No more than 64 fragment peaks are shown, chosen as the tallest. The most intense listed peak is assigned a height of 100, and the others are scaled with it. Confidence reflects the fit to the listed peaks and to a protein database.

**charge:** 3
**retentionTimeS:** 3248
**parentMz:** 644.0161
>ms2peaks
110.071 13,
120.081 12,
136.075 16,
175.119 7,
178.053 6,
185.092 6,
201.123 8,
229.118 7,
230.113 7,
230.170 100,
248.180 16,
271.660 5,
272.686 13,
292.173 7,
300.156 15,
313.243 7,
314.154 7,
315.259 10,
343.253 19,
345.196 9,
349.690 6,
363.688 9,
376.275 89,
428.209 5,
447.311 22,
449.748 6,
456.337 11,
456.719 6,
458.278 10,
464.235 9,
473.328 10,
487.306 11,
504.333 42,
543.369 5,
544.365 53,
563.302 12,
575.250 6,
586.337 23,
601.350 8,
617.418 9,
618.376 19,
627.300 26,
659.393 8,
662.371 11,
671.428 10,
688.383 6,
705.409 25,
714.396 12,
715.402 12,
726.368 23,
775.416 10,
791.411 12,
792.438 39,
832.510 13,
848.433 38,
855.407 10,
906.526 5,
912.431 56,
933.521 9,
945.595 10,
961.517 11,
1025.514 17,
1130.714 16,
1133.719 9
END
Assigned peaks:
ion	m/z
y1	376.275
y2	504.333
y3	618.376
y4	705.409
y5	792.438
b2	464.235
b3	627.300
b4	726.368
b5	855.407
b6	912.431
b7	1025.514
y2-NH3	487.306
y3-NH3	601.350
y4-NH3	688.383
y5-NH3	775.416
b3-CH4SO	563.302
b4-CH4SO	662.371
b5-CH4SO	791.411
b6-CH4SO	848.433
b7-CH4SO	961.517
EGL internal	300.156
imm. Y	136.075
tag ion	230.170
Peptide: (tmt)-M(ox)SYVEGLLSSNQK(tmt) (very strong)
Theoretical neutral mass: 1929.0283 Da
Precursor error: -1.0 ppm
Explained intensity: 58%
Neutral mass: 1929.026 Da
Order taken from the database: M1-S2
Apparently also in the isolation window: (tmt)-DLQQTTQLLDPAK(tmt)/3 at m/z 643.71, with y2 447.311, b2 458.278, y3 544.365, b3 586.337, y4 659.393, b4 714.396

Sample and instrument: enzyme=trypsin.